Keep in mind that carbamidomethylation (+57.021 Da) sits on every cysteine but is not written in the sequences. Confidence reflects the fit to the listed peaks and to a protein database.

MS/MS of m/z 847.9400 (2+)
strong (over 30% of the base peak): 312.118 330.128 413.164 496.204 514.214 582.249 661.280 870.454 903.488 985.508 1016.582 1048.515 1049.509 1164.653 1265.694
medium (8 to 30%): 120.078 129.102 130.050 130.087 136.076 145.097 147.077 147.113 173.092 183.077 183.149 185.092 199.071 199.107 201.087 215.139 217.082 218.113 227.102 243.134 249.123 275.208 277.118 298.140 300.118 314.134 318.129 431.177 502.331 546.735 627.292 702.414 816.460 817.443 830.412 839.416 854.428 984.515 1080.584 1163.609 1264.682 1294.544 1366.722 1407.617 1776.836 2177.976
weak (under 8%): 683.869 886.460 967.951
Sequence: (+42.01)-ASETTFLSNAENLKK - probable
Modifications: acetylation on the N-terminus
Chemical formula: C73H119N19O27
Theoretical neutral mass: 1693.8523 Da
Precursor mass error: +7.8 ppm
Share of listed intensity explained: 41%
Bond coverage: 10 of 14
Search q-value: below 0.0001
From protein: Glutamine synthetase (SMACR_06609, A0A8S8ZPY6)
Position in protein: 2-16
Neutral mass: 1693.865 Da
Fragment ions: 147.113 is y(1), 275.208 is y(2), 502.331 is y(4), 702.414 is y(6), 816.460 is y(7), 903.488 is y(8), 1016.582 is y(9), 1264.682 is y(11), 201.087 is b(2), 330.128 is b(3), 431.177 is b(4), 129.102 is y(1)-H2O, 130.087 is y(1)-NH3, 886.460 is y(8)-NH3, 183.077 is b(2)-H2O, 312.118 is b(3)-H2O, 413.164 is b(4)-H2O, 514.214 is b(5)-H2O, 661.280 is b(6)-H2O, 173.092 is a(2), 839.416 is p-NH3(2+), 300.118 is int(SET-H2O), 318.129 is int(SET), 120.078 is F immonium

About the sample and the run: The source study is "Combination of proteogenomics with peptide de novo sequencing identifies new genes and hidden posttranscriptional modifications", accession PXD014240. Derived from Sordaria macrospora. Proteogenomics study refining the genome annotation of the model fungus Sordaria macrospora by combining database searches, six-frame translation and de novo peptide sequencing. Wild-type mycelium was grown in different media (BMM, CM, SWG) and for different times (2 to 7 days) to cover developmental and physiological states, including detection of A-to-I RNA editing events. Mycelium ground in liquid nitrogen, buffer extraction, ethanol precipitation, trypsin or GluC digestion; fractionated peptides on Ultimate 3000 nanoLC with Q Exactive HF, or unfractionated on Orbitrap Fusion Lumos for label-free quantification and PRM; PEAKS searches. Conditions of this sample: strain: R19027 (wild type); genotype: wild type; genome: PRJNA391581; material: mycelium; time: 7 days; medium: BMM liquid medium; method: trypsin digestion, pH 8. Enzymatic digestion was performed using trypsin.